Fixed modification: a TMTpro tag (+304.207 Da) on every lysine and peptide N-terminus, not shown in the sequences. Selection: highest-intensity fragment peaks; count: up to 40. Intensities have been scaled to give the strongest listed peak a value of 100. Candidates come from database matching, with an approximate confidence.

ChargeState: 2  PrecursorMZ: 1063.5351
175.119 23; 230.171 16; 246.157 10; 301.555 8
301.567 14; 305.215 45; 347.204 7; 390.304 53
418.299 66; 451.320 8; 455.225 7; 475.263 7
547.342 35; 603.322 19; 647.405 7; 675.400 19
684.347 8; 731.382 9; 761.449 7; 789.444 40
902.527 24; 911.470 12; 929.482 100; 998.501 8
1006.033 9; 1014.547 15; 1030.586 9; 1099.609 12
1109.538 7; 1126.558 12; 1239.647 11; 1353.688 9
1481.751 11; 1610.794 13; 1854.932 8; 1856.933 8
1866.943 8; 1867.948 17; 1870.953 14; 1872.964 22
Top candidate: IEQNLQS[+79.9663]PTQQQTAR
Conf.: 0.99
Modified residues: phosphorylation on S7
Formula: C79[13C]7H146N25[15N]2O33P
Error: +3.1 ppm
Backbone bonds with an ion: 13 of 14
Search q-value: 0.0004
Protein: Serine/threonine-protein kinase ULK1 (Ulk1, O70405)
Precursor neutral mass: 2125.056 Da
Order not shown by the fragments: P8-T9
Interpreted peaks:
175.119 23 <y1>; 230.171 16 <?>; 246.157 10 <y2>; 301.555 8 <?>
301.567 14 <?>; 305.215 45 <whole tag>; 347.204 7 <y3>; 390.304 53 <a1>
418.299 66 <b1>; 451.320 8 <?>; 455.225 7 <int PTQQ>; 475.263 7 <y4>
547.342 35 <b2>; 603.322 19 <y5>; 647.405 7 <a3>; 675.400 19 <b3>
684.347 8 <?>; 731.382 9 <y6>; 761.449 7 <a4>; 789.444 40 <b4>
902.527 24 <b5>; 911.470 12 <y8-H2O>; 929.482 100 <y8>; 998.501 8 <y9-H3PO4>
1006.033 9 <?>; 1014.547 15 <prec-H3PO4++>; 1030.586 9 <b6>; 1099.609 12 <b7-H3PO4>
1109.538 7 <?>; 1126.558 12 <y10-H3PO4>; 1239.647 11 <y11-H3PO4>; 1353.688 9 <y12-H3PO4>
1481.751 11 <y13-H3PO4>; 1610.794 13 <y14-H3PO4>; 1854.932 8 <?>; 1856.933 8 <?>
1866.943 8 <?>; 1867.948 17 <?>; 1870.953 14 <?>; 1872.964 22 <?>

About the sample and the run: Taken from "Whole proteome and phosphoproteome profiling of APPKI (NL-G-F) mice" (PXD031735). In terms of species, the sample is from Mus musculus. Sample details: material: brain. Digest: trypsin. Fragmentation: HCD; instrument: Q Exactive HF.